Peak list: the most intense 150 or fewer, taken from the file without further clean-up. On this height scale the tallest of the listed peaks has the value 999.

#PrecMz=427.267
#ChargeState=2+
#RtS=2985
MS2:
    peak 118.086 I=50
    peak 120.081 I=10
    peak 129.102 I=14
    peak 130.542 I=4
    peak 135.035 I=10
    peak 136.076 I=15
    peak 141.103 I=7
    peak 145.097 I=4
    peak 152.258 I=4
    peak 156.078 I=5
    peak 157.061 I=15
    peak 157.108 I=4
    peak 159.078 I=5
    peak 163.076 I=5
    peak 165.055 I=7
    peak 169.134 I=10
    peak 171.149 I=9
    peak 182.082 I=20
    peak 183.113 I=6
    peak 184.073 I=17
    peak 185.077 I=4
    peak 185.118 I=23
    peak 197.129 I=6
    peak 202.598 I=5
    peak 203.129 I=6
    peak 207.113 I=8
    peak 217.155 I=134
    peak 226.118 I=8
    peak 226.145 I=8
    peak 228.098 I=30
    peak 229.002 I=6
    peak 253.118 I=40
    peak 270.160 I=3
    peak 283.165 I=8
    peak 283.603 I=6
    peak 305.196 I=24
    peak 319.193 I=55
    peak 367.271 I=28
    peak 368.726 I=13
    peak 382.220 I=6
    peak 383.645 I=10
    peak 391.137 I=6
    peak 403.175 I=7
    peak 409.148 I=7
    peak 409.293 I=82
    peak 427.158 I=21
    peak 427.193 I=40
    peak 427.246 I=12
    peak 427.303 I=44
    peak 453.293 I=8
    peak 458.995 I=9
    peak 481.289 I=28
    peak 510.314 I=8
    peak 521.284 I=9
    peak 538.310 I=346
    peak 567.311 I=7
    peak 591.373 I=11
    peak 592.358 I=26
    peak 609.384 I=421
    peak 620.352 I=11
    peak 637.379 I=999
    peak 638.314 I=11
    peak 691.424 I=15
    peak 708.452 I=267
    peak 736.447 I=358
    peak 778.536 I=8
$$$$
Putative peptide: RPAGVGVVV - secure, 99%
Elemental formula: C38H68N12O10
Source protein: GTP cyclohydrolase 1 (GCH1, P30793)
Species: Homo sapiens
Fragment matches: y1 (118.086), y2 (217.155), int(PAG) (226.118), b7 2+ (319.193), b8 2+ (368.726), b4 (382.220), a5 (453.293), b5 (481.289), a6 (510.314), b6-NH3 (521.284), b6 (538.310), a7 (609.384), b7-NH3 (620.352), b7 (637.379), a8 (708.452), b8 (736.447)

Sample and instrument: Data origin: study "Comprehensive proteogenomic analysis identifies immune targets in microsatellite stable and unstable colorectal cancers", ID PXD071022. Taxonomy: Homo sapiens. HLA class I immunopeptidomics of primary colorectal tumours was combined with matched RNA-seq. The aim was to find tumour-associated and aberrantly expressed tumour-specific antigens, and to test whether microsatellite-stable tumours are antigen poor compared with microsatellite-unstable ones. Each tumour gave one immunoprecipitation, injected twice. The sample: material: primary tumor tissue (colon); clinical group: colorectal adenocarcinoma; extract: HLA class I peptides (W6/32 immunoprecipitation). The peptides under study were measured in the absence of a protease digestion step. These spectra were measured on Orbitrap Ascend.